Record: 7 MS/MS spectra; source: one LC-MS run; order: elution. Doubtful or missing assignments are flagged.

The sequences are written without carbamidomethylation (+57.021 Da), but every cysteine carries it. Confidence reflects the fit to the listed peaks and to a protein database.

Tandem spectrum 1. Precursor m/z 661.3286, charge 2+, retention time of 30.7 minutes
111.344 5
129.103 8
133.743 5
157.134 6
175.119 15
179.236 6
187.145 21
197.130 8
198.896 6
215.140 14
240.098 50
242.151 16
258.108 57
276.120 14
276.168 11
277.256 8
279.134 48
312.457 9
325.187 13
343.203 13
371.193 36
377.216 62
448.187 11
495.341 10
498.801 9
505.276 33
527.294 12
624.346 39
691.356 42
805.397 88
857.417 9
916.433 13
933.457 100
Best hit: SSTLQNWQTTR (confident, 99%)
Precursor error: +0.3 ppm | Matched intensity: 66% | Cleavages seen: 8 of 10
Peaks accounted for:
  175.119 y1+
  187.145 internal-TL-CO
  197.130 internal-TL-H2O
  215.140 internal-TL
  242.151 internal-LQ
  258.108 b3-H2O+
  276.120 b3+
  276.168 y2+
  371.193 b4-H2O+
  377.216 y3+
  505.276 y4+
  691.356 y5+
  805.397 y6+
  916.433 y7-NH3+
  933.457 y7+

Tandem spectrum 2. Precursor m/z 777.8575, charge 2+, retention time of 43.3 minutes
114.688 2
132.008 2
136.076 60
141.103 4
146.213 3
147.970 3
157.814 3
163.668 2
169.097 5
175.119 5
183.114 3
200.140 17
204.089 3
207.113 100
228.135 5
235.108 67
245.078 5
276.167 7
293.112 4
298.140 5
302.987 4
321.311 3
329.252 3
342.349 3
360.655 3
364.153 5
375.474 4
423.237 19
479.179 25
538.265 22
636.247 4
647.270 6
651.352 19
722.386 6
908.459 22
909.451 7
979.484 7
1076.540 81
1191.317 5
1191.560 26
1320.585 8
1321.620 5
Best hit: AYEDPAQ[Deamidated]GALDFTR (confident, 99%)
Precursor error: +0.4 ppm | Matched intensity: 85% | Cleavages seen: 11 of 13
Peaks accounted for:
  136.076 Imm-Y
  141.103 internal-PA-CO
  169.097 internal-PA
  175.119 y1+
  207.113 a2+
  235.108 b2+
  245.078 internal-ED
  276.167 y2+
  293.112 internal-YE
  298.140 internal-PAQ[Deamidated]
  364.153 b3+
  423.237 y3+
  479.179 b4+
  538.265 y4+
  647.270 b6+
  651.352 y5+
  722.386 y6+
  908.459 y8+
  979.484 y9+
  1076.540 y10+
  1191.560 y11+

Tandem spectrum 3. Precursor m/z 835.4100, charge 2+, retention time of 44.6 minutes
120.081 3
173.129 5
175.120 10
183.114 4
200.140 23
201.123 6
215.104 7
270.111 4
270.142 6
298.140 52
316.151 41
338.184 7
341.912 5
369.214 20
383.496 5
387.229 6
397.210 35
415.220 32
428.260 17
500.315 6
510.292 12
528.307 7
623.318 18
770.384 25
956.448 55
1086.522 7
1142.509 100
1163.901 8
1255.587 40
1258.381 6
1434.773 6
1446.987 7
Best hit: VDTVIGEGEFGEVYR (confident, 99%)
Precursor error: +3.5 ppm | Matched intensity: 80% | Cleavages seen: 9 of 14
Peaks accounted for:
  120.081 Imm-F
  173.129 internal-TV-CO
  175.120 y1+
  183.114 internal-TV-H2O
  201.123 internal-TV
  215.104 b2+
  298.140 b3-H2O+
  316.151 b3+
  338.184 y2+
  397.210 b4-H2O+
  415.220 b4+
  510.292 b5-H2O+
  528.307 b5+
  623.318 y5+
  770.384 y6+
  956.448 y8+
  1086.522 b11-H2O+
  1142.509 y10+
  1255.587 y11+

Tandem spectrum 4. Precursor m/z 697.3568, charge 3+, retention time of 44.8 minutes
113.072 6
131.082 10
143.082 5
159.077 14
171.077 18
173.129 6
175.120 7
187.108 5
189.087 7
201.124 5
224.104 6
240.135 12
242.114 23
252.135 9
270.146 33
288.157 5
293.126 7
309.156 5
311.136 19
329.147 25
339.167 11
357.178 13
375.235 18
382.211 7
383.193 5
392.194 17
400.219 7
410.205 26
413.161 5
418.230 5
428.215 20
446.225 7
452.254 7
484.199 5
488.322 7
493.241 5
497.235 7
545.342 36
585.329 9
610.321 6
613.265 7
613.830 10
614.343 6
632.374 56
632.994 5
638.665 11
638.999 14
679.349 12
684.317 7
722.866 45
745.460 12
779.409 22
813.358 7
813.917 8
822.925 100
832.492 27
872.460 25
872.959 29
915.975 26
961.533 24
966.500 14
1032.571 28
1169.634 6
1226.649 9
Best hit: ASTSVSISMGHAESLSGLSLR (confident, 99%)
Precursor error: +0.6 ppm | Matched intensity: 74% | Cleavages seen: 18 of 20
Peaks accounted for:
  131.082 a2+
  159.077 b2+
  171.077 internal-ST-H2O
  173.129 internal-SI-CO
  175.120 y1+
  187.108 internal-SV
  189.087 internal-ST
  201.124 internal-SI
  242.114 b3-H2O+
  270.146 internal-TSV-H2O
  288.157 internal-TSV
  329.147 b4-H2O+
  375.235 y3+
  413.161 internal-SMGH
  418.230 a5+
  428.215 b5-H2O+
  446.225 b5+
  488.322 y4+
  545.342 y5+
  613.830 y12++
  632.374 y6+
  679.349 y13++
  722.866 y14++
  745.460 y7+
  779.409 y15++
  813.917 y16-H2O++
  822.925 y16++
  832.492 y8+
  872.460 y17++
  872.959 y17++ isotope
  915.975 y18++
  961.533 y9+
  966.500 y19++
  1032.571 y10+
  1169.634 y11+
  1226.649 y12+

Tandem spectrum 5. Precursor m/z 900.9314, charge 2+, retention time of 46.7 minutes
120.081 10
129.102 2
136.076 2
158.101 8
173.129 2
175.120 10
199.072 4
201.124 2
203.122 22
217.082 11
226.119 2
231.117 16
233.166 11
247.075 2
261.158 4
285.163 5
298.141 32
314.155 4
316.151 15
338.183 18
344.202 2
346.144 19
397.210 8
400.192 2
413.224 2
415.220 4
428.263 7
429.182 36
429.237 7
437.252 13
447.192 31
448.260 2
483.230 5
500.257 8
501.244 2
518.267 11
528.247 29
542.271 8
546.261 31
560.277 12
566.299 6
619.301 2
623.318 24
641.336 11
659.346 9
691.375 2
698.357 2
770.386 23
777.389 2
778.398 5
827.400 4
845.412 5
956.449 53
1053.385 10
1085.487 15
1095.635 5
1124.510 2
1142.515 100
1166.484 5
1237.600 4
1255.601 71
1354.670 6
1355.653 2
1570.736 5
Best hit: MVDTVIGEGEFGEVYR (confident, 99%)
Precursor error: +4.6 ppm | Matched intensity: 84% | Cleavages seen: 13 of 15
Peaks accounted for:
  120.081 Imm-F
  136.076 Imm-Y
  173.129 internal-TV-CO
  175.120 y1+
  199.072 internal-DT-H2O
  201.124 internal-TV
  203.122 a2+
  217.082 internal-DT
  231.117 b2+
  298.141 internal-VDT-H2O
  316.151 internal-VDT
  338.183 y2+
  346.144 b3+
  415.220 internal-VDTV
  429.182 b4-H2O+
  429.237 internal-DTVI
  437.252 y3+
  447.192 b4+
  518.267 a5+
  528.247 b5-H2O+
  546.261 b5+
  566.299 y4+
  619.301 y11-H2O++
  623.318 y5+
  641.336 b6-H2O+
  659.346 b6+
  698.357 b7-H2O+
  770.386 y6+
  827.400 b8-H2O+
  845.412 b8+
  956.449 y8+
  1085.487 y9+
  1124.510 y10-H2O+
  1142.515 y10+
  1237.600 y11-H2O+
  1255.601 y11+
  1354.670 y12+
  1570.736 y14+

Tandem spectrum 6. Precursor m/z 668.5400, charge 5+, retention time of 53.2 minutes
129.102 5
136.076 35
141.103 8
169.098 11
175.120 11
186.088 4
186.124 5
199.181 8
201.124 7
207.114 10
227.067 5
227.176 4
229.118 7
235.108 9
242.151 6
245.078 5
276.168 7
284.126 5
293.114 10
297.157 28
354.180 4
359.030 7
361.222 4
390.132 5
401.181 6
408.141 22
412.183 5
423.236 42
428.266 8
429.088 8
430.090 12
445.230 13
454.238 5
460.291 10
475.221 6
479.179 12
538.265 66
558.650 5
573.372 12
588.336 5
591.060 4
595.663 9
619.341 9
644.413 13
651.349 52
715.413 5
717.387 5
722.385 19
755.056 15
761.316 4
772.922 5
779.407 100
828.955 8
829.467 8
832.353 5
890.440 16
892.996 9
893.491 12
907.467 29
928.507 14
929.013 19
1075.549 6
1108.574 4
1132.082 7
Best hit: REDKLWLKPYVDLQAYEDPAQGALDFTR at M+1 (likely, 70%) or REDKLWLKPYVDLQ[Deamidated]AYEDPAQGALDFTR (unlikely, 20%)
The extra dalton could be deamidation or an isotope peak.
Peaks accounted for (first sequence):
  136.076 Imm-Y
  141.103 internal-PA-CO
  169.098 internal-PA
  175.120 y1+
  186.088 internal-QG
  201.124 internal-DL-CO
  207.114 internal-AY-CO
  227.067 internal-ED-H2O
  229.118 internal-DL
  235.108 internal-AY
  242.151 internal-LQ
  245.078 internal-ED
  276.168 y2+
  284.126 internal-DPA
  293.114 internal-YE
  297.157 internal-PAQ
  354.180 internal-PAQG
  390.132 internal-YED-H2O
  401.181 b3+
  408.141 internal-YED
  412.183 internal-DPAQ
  423.236 y3+
  428.266 internal-KLW
  445.230 y8-H2O++
  454.238 y8++
  475.221 internal-PYVD
  479.179 internal-AYED
  538.265 y4+
  595.663 b14+++
  619.341 b15+++
  651.349 y5+
  722.385 y6+
  755.056 b18+++
  779.407 y7+
  828.955 b13++
  890.440 y8-NH3+
  892.996 b14++
  893.491 b14++ isotope
  907.467 y8+
  928.507 b15++
  929.013 b15++ isotope
  1075.549 y10+
  1132.082 b18++

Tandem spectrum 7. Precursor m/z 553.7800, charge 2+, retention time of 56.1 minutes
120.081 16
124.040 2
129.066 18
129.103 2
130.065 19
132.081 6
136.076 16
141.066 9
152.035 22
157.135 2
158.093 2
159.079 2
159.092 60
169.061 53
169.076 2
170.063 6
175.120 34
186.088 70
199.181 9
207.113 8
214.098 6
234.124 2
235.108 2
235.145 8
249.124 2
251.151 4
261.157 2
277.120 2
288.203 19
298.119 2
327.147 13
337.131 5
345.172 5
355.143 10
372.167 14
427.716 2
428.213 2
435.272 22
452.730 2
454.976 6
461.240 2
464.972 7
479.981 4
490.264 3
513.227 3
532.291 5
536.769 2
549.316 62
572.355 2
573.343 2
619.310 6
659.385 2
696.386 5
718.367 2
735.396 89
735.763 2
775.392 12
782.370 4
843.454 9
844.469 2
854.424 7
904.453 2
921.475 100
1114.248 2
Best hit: GQWWNFLR (confident, 99%)
Precursor error: -0.3 ppm | Matched intensity: 69% | Cleavages seen: 6 of 7
Peaks accounted for:
  120.081 Imm-F
  158.093 a2+
  159.092 Imm-W
  169.061 b2-NH3+
  170.063 b2-NH3+ isotope
  175.120 y1+
  186.088 b2+
  288.203 y2+
  355.143 b3-NH3+
  372.167 b3+
  435.272 y3+
  452.730 y6-NH3++
  461.240 y6++
  532.291 y4-NH3+
  549.316 y4+
  718.367 y5-NH3+
  735.396 y5+
  904.453 y6-NH3+
  921.475 y6+

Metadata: Taxon: Homo sapiens. Dissociation method: HCD.